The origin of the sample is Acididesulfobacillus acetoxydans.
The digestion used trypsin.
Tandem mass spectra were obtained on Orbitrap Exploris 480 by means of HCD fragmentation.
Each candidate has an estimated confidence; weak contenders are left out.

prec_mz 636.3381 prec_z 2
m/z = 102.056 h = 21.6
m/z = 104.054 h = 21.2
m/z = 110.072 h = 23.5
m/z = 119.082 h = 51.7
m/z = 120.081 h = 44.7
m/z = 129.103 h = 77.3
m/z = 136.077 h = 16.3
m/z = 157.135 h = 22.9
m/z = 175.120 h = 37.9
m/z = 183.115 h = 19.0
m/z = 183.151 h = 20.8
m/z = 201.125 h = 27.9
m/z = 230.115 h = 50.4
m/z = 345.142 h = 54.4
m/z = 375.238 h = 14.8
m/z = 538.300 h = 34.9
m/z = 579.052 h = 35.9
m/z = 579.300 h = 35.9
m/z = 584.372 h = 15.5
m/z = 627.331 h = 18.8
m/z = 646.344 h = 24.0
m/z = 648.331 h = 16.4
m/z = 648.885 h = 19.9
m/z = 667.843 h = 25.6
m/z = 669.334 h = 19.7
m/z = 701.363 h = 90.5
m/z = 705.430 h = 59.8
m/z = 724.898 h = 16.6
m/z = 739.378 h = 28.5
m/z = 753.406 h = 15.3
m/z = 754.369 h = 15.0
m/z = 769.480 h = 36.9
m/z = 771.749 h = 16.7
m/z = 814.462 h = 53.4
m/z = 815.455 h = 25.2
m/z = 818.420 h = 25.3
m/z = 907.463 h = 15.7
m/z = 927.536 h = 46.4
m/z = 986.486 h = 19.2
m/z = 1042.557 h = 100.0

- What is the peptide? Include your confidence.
  TQDLLYYISR, 99%

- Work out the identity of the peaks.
  1042.56 y8
701.36 y5
345.14 b3
230.12 b2
927.54 y7
175.12 y1
538.30 y4
627.33 precursor-H2O 2+
136.08 imm. Y
375.24 y3